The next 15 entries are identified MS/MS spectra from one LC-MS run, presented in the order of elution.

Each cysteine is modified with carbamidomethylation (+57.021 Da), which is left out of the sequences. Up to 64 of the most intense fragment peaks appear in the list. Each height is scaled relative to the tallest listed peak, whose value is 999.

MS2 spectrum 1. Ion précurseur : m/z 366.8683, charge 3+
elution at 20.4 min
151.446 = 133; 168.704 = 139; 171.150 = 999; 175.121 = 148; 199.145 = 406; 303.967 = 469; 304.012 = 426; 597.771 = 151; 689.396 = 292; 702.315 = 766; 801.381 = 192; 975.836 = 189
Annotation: 175.12 is y1 +R | 702.32 is y6 | 801.38 is y7 +V | 199.15 is b2 +VV | 171.15 is a2
Rank 1: VVVVSSESHR
Est. probability: 0.90
Competing matches: n/a
PTMs: none | Calculated monoisotopic mass: 1097.5829 Da | Mass error: +0.1 ppm | Share of listed intensity explained: 58% | Cleavages seen: 4 of 9

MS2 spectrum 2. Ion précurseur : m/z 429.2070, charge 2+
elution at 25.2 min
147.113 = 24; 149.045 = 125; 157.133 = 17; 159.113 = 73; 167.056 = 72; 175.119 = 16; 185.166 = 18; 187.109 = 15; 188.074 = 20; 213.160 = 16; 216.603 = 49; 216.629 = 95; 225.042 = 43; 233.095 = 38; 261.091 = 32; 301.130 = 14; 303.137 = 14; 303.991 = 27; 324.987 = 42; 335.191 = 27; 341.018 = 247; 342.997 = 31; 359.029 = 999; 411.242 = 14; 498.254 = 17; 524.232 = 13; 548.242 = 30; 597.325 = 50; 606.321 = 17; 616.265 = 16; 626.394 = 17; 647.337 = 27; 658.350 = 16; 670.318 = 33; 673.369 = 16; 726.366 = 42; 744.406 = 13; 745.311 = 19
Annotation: 147.11 is y1 +K | 335.19 is y3 +ST | 498.25 is y4 +Y | 597.33 is y5 +V | 726.37 is y6 +E | 261.09 is b2 +ME | 233.10 is a2
Rank 1: MEVYSTK
Est. probability: 0.90
Competing matches: n/a
PTMs: none | Calculated monoisotopic mass: 856.4001 Da | Mass error: -0.7 ppm | Share of listed intensity explained: 10% | Cleavages seen: 5 of 6

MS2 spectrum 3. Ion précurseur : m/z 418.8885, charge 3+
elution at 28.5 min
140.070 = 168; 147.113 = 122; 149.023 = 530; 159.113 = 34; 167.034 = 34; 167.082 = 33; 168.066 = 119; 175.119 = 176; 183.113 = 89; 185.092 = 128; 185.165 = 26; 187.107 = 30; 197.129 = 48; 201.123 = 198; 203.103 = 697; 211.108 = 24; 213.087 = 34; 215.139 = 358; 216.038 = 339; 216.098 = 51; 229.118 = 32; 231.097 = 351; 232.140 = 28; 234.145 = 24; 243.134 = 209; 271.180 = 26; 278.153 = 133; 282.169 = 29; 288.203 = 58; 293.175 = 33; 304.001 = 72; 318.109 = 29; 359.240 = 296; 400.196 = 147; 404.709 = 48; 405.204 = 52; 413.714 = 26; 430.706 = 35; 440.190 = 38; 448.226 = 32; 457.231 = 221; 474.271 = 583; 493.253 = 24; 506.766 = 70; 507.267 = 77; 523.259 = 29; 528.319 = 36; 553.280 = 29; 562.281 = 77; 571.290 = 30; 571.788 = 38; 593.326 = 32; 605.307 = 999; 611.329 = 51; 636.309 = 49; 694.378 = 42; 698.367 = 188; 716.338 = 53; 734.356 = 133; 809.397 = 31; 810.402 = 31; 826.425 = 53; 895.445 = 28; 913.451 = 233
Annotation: 147.11 is y1 +K | 278.15 is y2 +M | 474.27 is y4 +PV | 611.33 is y5 +H | 698.37 is y6 +S | 826.43 is y7 +Q | 413.71 is y7 2+ | 913.45 is y8 +S | 457.23 is y8 2+ | 506.77 is y9 2+ +V | 571.29 is y10 2+ +E | 243.13 is b2 +IE | 809.40 is y7-NH3 | 404.71 is y7-H2O 2+ | 405.20 is y7-NH3 2+ | 895.45 is y8-H2O | 448.23 is y8-H2O 2+ | 562.28 is y10-H2O 2+ | 215.14 is a2 | 440.19 is int SQSH | 507.27 is y9 2+ iso1 | 571.79 is y10 2+ iso1 | 810.40 is y7-NH3 iso1
Rank 1: IEVSQSHPVMK
Est. probability: 0.99
Competing matches: n/a
PTMs: none | Calculated monoisotopic mass: 1253.6438 Da | Mass error: -0.1 ppm | Share of listed intensity explained: 34% | Cleavages seen: 9 of 10

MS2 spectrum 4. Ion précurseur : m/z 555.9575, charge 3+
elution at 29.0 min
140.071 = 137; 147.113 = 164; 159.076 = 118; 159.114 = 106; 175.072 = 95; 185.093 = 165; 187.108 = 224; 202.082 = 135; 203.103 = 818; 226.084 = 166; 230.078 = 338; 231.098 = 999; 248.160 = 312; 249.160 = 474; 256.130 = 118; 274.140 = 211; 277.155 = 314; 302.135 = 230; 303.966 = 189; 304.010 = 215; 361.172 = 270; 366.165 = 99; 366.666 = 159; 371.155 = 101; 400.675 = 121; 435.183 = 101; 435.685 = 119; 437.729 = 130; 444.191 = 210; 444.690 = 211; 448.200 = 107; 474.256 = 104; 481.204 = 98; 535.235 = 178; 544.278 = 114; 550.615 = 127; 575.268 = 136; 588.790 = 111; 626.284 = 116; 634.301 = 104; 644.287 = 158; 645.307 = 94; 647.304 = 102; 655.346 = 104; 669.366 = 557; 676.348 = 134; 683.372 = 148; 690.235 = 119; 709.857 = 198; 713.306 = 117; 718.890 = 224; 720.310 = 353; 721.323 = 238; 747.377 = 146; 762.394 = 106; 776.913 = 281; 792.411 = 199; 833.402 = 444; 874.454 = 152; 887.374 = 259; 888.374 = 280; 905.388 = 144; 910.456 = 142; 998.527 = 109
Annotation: 147.11 is y1 +K | 248.16 is y2 +T | 676.35 is y6 | 874.45 is y8 +PT | 437.73 is y8 2+ | 669.37 is y12 2+ | 718.89 is y13 2+ +V | 230.08 is b2 +ND | 655.35 is b6 | 792.41 is b7 +H | 588.79 is b11 2+ | 709.86 is b13 2+ +LE | 202.08 is a2 | 256.13 is int PTG
Rank 1: NDVGIRHPTGELETK
Est. probability: 0.99
Competing matches: n/a
PTMs: none | Calculated monoisotopic mass: 1664.8482 Da | Mass error: +1.5 ppm | Share of listed intensity explained: 22% | Cleavages seen: 8 of 14

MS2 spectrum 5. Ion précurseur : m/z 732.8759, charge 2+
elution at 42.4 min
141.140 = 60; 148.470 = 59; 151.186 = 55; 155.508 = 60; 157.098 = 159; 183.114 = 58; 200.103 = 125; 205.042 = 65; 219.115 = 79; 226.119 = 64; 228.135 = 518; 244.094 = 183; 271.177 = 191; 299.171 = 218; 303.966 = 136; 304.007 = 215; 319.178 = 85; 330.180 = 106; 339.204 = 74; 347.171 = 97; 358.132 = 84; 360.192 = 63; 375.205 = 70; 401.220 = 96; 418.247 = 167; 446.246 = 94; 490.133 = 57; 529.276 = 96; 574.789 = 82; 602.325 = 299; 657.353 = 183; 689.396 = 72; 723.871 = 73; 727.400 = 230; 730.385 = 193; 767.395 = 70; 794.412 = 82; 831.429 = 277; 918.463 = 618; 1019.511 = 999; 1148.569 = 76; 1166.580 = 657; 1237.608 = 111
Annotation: 602.33 is y5 | 730.39 is y6 +Q | 831.43 is y7 +T | 918.46 is y8 +S | 1019.51 is y9 +T | 1166.58 is y10 +F | 1237.61 is y11 +A | 157.10 is b2 +VG | 228.14 is b3 +A | 299.17 is b4 +A | 271.18 is y2-NH3 | 1148.57 is y10-H2O | 574.79 is y10-H2O 2+ | 529.28 is b6-H2O | 723.87 is precursor-H2O 2+ | 200.10 is int GAA | 219.12 is int AF | 347.17 is int GAAF
Rank 1: VGAAFTSTQGEQLR
Est. probability: 0.99
Competing matches: n/a
PTMs: none | Calculated monoisotopic mass: 1463.7369 Da | Mass error: +0.3 ppm | Share of listed intensity explained: 66% | Cleavages seen: 8 of 13

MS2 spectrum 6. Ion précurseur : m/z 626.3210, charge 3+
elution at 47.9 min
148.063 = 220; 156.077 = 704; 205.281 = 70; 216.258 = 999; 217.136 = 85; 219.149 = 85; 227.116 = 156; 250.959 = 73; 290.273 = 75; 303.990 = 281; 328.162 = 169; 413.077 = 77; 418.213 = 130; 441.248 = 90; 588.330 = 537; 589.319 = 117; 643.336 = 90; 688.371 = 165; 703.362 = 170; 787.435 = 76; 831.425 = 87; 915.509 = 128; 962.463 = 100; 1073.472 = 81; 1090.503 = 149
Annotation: 588.33 is y6 | 703.36 is y7 +D | 831.43 is y8 +Q | 962.46 is y9 +M | 1090.50 is y10 +Q | 688.37 is b6 | 787.44 is b7 +V | 915.51 is b8 +Q | 1073.47 is y10-NH3
Rank 1: KLEAM(ox)VVQMQDPSTGVK
Est. probability: 0.90
Competing matches: n/a
PTMs: oxidation on M5 | Calculated monoisotopic mass: 1875.9434 Da | Mass error: -1.2 ppm | Share of listed intensity explained: 30% | Cleavages seen: 6 of 16

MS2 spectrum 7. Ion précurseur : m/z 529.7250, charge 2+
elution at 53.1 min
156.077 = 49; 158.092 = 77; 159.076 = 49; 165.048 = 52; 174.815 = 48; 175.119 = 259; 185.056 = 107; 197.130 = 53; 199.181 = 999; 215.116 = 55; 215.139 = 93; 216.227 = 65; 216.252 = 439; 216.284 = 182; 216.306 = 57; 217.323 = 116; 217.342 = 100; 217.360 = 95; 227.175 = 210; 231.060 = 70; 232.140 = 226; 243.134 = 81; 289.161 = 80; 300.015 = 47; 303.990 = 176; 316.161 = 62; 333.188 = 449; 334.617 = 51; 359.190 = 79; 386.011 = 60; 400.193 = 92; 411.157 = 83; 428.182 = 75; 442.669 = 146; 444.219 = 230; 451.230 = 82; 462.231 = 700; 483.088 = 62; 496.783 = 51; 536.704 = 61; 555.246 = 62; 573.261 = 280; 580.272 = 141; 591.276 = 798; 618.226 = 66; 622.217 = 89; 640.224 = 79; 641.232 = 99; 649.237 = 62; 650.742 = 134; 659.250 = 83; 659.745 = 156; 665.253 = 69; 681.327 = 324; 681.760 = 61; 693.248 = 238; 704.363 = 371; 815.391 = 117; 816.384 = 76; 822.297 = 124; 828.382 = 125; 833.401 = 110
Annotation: 175.12 is y1 +R | 451.23 is y3 +FE | 580.27 is y4 +E | 681.33 is y5 +T | 828.38 is y6 +F | 231.06 is b2 +DD | 158.09 is y1-NH3
Rank 1: DDFTEFER
Est. probability: 0.90
Competing matches: n/a
PTMs: none | Calculated monoisotopic mass: 1057.4353 Da | Mass error: +0.2 ppm | Share of listed intensity explained: 11% | Cleavages seen: 5 of 7

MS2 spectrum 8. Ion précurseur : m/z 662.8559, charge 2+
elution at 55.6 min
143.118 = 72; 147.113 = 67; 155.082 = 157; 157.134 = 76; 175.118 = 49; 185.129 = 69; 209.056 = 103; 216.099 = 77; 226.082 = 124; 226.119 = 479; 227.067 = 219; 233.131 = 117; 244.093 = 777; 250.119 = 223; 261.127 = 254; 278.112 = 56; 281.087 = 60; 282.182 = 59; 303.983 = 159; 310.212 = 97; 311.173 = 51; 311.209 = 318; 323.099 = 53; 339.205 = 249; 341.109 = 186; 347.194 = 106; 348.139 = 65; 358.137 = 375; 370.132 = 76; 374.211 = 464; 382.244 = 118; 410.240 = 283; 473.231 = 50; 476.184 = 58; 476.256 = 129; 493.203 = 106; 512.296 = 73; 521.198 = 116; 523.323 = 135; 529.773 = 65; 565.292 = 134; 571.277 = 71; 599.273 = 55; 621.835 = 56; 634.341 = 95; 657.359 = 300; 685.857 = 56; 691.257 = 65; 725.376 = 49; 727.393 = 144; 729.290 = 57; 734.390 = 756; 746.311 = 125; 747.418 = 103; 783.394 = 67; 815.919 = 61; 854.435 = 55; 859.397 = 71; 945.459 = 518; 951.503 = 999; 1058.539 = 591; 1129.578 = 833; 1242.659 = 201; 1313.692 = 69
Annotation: 175.12 is y1 +R | 512.30 is y4 +VHT | 951.50 is y9 | 476.26 is y9 2+ | 261.13 is b2 +M(ox)L | 374.21 is b3 +I | 310.21 is b3-CH4SO | 233.13 is a2
Rank 1: M(ox)LIPGGIDVHTR
Est. probability: 0.90
Competing matches: n/a
PTMs: oxidation on M1 | Calculated monoisotopic mass: 1323.6969 Da | Mass error: +0.3 ppm | Share of listed intensity explained: 18% | Cleavages seen: 4 of 11

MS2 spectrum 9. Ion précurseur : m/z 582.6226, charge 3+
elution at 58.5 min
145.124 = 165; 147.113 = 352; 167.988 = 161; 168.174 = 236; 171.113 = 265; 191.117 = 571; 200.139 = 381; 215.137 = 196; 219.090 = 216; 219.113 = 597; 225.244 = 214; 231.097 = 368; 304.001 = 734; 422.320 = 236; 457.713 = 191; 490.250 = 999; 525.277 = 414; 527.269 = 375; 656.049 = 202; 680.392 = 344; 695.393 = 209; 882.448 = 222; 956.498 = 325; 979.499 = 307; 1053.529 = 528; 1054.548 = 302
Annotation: 147.11 is y1 +K | 525.28 is y5 | 695.39 is y7 +GL | 1053.53 is y11 | 527.27 is y11 2+ | 219.11 is b2 +AF | 191.12 is a2
Rank 1: AFITEMPSSSGLPSHGK
Est. probability: 0.90
Competing matches: n/a
PTMs: none | Calculated monoisotopic mass: 1744.8454 Da | Mass error: +0.3 ppm | Share of listed intensity explained: 33% | Cleavages seen: 5 of 16

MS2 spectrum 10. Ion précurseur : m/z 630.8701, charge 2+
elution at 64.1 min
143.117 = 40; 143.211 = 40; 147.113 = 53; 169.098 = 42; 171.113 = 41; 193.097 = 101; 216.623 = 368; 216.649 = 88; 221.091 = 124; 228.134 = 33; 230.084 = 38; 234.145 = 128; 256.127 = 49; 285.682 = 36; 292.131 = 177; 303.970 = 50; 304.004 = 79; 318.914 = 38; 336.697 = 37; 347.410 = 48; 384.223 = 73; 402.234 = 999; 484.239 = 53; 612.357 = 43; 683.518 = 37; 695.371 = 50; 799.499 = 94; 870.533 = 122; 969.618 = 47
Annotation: 147.11 is y1 +K | 799.50 is y7 | 870.53 is y8 +A | 969.62 is y9 +V | 221.09 is b2 +GY | 292.13 is b3 +A | 193.10 is a2
Rank 1: GYAVAAQQVLLK
Est. probability: 0.90
Competing matches: n/a
PTMs: none | Calculated monoisotopic mass: 1259.7238 Da | Mass error: +1.5 ppm | Share of listed intensity explained: 23% | Cleavages seen: 5 of 11

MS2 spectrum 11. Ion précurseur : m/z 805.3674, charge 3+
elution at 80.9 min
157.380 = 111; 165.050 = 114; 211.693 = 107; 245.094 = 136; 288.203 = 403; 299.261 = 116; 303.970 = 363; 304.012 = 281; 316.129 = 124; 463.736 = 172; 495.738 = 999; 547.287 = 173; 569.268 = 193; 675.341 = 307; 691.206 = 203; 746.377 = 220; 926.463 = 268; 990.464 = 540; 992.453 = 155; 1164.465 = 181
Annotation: 288.20 is y2 +LR | 547.29 is y5 +GSD | 675.34 is y7 +GA | 746.38 is y8 +A | 990.46 is y10 +PM(ox) | 495.74 is y10 2+ | 569.27 is y11 2+ +F | 1164.47 is b10 | 926.46 is y10-CH4SO | 463.74 is y10-CH4SO 2+ | 245.09 is int PM(ox) | 316.13 is int PM(ox)A
Rank 1: LDSESLCTEEIFPM(ox)AGAGSDLR
Est. probability: 0.90
Competing matches: n/a
PTMs: oxidation on M14 | Calculated monoisotopic mass: 2413.0777 Da | Mass error: +1.1 ppm | Share of listed intensity explained: 72% | Cleavages seen: 7 of 21

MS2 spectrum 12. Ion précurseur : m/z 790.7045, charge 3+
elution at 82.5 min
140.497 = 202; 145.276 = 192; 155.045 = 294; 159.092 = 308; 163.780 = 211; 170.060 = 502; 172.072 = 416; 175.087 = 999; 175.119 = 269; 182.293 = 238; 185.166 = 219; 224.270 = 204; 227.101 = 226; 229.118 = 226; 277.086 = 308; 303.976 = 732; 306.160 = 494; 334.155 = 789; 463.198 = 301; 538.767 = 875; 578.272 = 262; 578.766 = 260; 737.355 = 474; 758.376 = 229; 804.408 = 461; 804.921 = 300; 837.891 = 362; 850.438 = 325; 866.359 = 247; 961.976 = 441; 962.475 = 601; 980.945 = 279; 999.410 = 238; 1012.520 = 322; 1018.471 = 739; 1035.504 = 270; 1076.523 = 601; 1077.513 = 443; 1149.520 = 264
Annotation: 737.36 is y7 | 850.44 is y8 +L | 1076.52 is y10 +PE | 538.77 is y10 2+ | 804.41 is y14 2+ | 961.98 is y17 2+ +SEV | 1035.50 is y18 2+ +M(ox) | 172.07 is b2 +GN | 155.05 is b2-NH3 | 962.48 is y17 2+ iso1
Rank 1: GNEM(ox)SEVLRDFPELTM(ox)EVGGK
Est. probability: 0.90
Competing matches: n/a
PTMs: oxidation on M4 and oxidation on M16 | Calculated monoisotopic mass: 2369.0879 Da | Mass error: +1.6 ppm | Share of listed intensity explained: 31% | Cleavages seen: 7 of 20

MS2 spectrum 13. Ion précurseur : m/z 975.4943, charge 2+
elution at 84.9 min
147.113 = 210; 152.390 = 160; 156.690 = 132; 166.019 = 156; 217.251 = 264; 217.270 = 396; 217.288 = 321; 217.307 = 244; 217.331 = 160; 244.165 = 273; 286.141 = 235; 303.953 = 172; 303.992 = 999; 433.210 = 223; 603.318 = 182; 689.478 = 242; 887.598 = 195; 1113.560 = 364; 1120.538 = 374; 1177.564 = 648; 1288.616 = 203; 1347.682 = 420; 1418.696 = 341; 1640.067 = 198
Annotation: 147.11 is y1 +K | 244.17 is y2 +P | 1120.54 is y9 | 1177.56 is y10 +G | 1347.68 is y12 +GL | 1418.70 is y13 +A | 286.14 is b3 +GDL | 433.21 is b4 +F | 603.32 is b6 +VA
Rank 1: GDLFVAGLGPNM(ox)YQNLPK
Est. probability: 0.90
Competing matches: n/a
PTMs: oxidation on M12 | Calculated monoisotopic mass: 1948.9717 Da | Mass error: +1.2 ppm | Share of listed intensity explained: 41% | Cleavages seen: 8 of 17

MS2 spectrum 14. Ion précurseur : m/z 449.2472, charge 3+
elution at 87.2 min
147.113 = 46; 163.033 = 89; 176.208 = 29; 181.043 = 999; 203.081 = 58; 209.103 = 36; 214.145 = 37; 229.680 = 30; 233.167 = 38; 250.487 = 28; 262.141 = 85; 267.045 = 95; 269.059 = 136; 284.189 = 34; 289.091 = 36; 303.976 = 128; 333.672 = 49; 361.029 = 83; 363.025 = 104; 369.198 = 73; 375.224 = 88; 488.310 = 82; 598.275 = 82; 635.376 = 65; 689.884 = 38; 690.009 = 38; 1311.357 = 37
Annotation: 147.11 is y1 +K | 262.14 is y2 +D | 375.22 is y3 +L | 488.31 is y4 +I | 635.38 is y5 +F | 209.10 is b2 +AH | 598.28 is b6
Rank 1: AHGFANLFILDK
Est. probability: 0.99
Competing matches: n/a
PTMs: none | Calculated monoisotopic mass: 1344.7190 Da | Mass error: +0.6 ppm | Share of listed intensity explained: 18% | Cleavages seen: 7 of 11

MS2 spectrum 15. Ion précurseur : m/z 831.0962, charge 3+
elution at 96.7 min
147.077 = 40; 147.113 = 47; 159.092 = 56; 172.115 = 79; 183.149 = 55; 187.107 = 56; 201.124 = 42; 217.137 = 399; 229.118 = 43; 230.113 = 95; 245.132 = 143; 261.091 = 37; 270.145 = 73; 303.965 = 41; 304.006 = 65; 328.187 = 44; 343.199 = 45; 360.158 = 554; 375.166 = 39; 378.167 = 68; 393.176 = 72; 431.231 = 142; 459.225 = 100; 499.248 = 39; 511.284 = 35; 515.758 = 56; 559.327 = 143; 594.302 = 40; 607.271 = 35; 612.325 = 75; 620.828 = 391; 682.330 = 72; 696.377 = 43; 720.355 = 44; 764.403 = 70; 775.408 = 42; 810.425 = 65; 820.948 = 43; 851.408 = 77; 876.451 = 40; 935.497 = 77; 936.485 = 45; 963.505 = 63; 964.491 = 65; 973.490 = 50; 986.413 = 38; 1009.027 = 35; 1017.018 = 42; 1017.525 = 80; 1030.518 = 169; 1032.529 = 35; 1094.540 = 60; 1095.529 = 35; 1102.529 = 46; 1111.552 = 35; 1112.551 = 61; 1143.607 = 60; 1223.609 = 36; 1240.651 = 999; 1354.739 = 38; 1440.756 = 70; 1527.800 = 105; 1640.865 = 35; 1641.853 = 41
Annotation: 147.11 is y1 +K | 559.33 is y5 | 696.38 is y6 +H | 810.43 is y7 +N | 973.49 is y8 +Y | 1030.52 is y9 +G | 515.76 is y9 2+ | 1143.61 is y10 +I | 1240.65 is y11 +P | 620.83 is y11 2+ | 1440.76 is y13 +SI | 1527.80 is y14 +S | 764.40 is y14 2+ | 1640.87 is y15 +I | 820.95 is y15 2+ | 935.50 is y17 2+ +TQ | 1017.02 is y18 2+ +Y | 245.13 is b2 +ML | 360.16 is b3 +D | 459.23 is b4 +V | 851.41 is b7 +YTQ | 964.49 is b8 +I | 1223.61 is y11-NH3 | 612.33 is y11-NH3 2+ | 876.45 is y16-NH3 2+ | 217.14 is a2 | 431.23 is a4 | 936.49 is a8 | 201.12 is int IS | 229.12 is int LD | 230.11 is int TQ | 328.19 is int LDV | 343.20 is int TQI | 375.17 is int YTQ-H2O | 378.17 is int DVY | 393.18 is int YTQ | 682.33 is int PIGYNH | 1017.53 is y18 2+ iso1
Rank 1: MLDVYTQISSIPIGYNHPALMK
Est. probability: 0.99
Competing matches: n/a
PTMs: none | Calculated monoisotopic mass: 2490.2651 Da | Mass error: +0.7 ppm | Share of listed intensity explained: 79% | Cleavages seen: 15 of 21

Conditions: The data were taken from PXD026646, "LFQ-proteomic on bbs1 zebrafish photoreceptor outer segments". The sample under study is from Danio rerio. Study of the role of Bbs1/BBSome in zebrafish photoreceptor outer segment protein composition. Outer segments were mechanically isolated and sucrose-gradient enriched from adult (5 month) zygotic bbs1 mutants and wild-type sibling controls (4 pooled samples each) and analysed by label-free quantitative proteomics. Protein digestion was performed with trypsin. The instrument was Q Exactive HF, and the fragmentation method was HCD.